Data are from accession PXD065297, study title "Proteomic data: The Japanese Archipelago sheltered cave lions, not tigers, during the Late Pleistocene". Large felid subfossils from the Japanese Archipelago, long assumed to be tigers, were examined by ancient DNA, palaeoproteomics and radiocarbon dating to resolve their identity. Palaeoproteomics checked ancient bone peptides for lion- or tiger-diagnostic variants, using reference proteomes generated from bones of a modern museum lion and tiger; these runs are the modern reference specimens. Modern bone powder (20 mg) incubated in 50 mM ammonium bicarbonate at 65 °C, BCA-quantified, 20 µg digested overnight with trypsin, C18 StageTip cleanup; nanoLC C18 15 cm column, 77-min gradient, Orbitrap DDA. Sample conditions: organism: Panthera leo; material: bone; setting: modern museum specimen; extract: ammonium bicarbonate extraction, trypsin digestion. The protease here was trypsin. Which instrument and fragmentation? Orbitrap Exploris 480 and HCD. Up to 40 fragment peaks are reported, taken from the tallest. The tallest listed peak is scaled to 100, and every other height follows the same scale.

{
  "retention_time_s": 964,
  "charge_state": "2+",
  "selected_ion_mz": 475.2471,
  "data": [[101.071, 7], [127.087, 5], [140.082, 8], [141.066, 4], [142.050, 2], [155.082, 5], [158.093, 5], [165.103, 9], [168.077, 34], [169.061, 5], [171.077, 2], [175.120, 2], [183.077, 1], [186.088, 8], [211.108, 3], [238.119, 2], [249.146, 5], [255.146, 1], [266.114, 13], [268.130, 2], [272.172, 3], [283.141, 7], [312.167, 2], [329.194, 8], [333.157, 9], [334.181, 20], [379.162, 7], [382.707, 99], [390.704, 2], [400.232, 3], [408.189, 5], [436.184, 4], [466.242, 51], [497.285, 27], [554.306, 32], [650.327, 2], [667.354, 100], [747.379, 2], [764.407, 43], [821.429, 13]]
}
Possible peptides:
* QGPP(ox)GPPGAR (90%)
Mods: oxidation on P4
Molecular formula: C40H64N14O13
Matched intensity: 90%
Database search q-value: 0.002
Measured neutral mass: 948.480 Da
Residues the ladder does not order: P7-A9
Peak assignments: 101.071 a1 | 127.087 internal GP-CO | 155.082 internal GP | 158.093 a2 | 168.077 b2-H2O | 169.061 b2-NH3 | 171.077 internal P(ox)G | 175.120 y1 | 186.088 b2 | 211.108 internal PP(ox) | 249.146 y5 2+ | 255.146 a3 | 266.114 b3-NH3 | 268.130 internal GPP(ox) | 283.141 b3 | 334.181 y7 2+ | 379.162 b4-NH3 | 382.707 y8 2+ | 400.232 y4 | 436.184 b5-NH3 | 466.242 precursor-H2O 2+ | 497.285 y5 | 554.306 y6 | 650.327 y7-NH3 | 667.354 y7 | 747.379 y8-NH3 | 764.407 y8 | 821.429 y9